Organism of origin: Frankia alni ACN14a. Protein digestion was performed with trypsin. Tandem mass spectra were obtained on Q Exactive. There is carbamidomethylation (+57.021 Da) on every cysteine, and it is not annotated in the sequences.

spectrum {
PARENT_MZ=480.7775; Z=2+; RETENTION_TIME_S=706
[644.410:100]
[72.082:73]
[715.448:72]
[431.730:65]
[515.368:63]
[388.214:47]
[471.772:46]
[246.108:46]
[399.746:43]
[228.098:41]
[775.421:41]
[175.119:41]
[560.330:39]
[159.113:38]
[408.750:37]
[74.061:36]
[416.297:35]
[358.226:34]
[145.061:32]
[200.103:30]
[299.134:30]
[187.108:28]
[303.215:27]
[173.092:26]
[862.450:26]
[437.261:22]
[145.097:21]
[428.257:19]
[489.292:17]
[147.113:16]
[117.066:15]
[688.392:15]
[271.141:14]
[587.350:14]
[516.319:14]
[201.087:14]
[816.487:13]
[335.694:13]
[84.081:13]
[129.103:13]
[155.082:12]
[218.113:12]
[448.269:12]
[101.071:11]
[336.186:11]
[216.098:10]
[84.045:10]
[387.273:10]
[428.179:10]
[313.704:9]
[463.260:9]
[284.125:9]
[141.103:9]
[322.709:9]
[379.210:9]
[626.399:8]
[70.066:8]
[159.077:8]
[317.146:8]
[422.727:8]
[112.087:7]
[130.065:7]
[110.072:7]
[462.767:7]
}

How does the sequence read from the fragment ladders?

Precursor record: m/z 480.7775 | charge 2+ | neutral mass 959.540 Da.

With water plus a proton (19.018) as the starting point, the y ladder from the C-terminus reads:
y1 147.113: +128.095 = K
y2 303.215: +156.102 = R
y3 416.297: +113.082 = L/I
y4 515.368: +99.071 = V
y5 644.410: +129.042 = E
y6 715.448: +71.038 = A
y7 816.487: +101.039 = T
From the final y ion to the full peptide (MH+): 144.06 = tentatively G + S, order unknown

b fragments, read from the N-terminus, starting with one proton (1.007):
b2 145.061: +144.054 = tentatively G + S, order unknown
b3 246.108: +101.047 = T
b4 317.146: +71.038 = A

Sequence with mass gaps: [144.054 Da]TAEVLRK. Any L could be I.

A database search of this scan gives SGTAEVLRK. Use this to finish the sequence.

SG weighs 144.053, for the gap of 144.054.
Peptide mass: 959.540 Da (calculated).

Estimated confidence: 0.99
Fragment matches: 72.082 [imm. V], 74.061 [imm. T], 84.045 [imm. E-H2O], 84.081 [imm. K-NH3], 112.087 [imm. R-NH3], 117.066 [a2], 129.103 [y1-H2O], 145.061 [b2], 145.097 [int TA-CO], 147.113 [y1], 155.082 [int TA-H2O], 159.077 [int GT], 173.092 [int TA], 201.087 [int AE], 218.113 [a3], 228.098 [b3-H2O], 246.108 [b3], 299.134 [b4-H2O], 303.215 [y2], 313.704 [y5-H2O++], 317.146 [b4], 322.709 [y5++], 358.226 [y6++], 399.746 [y7-H2O++], 408.750 [y7++], 416.297 [y3], 428.179 [b5-H2O], 428.257 [y8-H2O++], 437.261 [y8++], 471.772 [precursor-H2O++], 515.368 [y4], 626.399 [y5-H2O], 644.410 [y5], 715.448 [y6], 816.487 [y7]
Apparently also in the isolation window: VSSQAWKR, charge 2, m/z 481.26; its peaks: 175.119 [y1], 187.108 [b2], 489.292 [y3], 560.330 [y4], 688.392 [y5], 775.421 [y6], 862.450 [y7]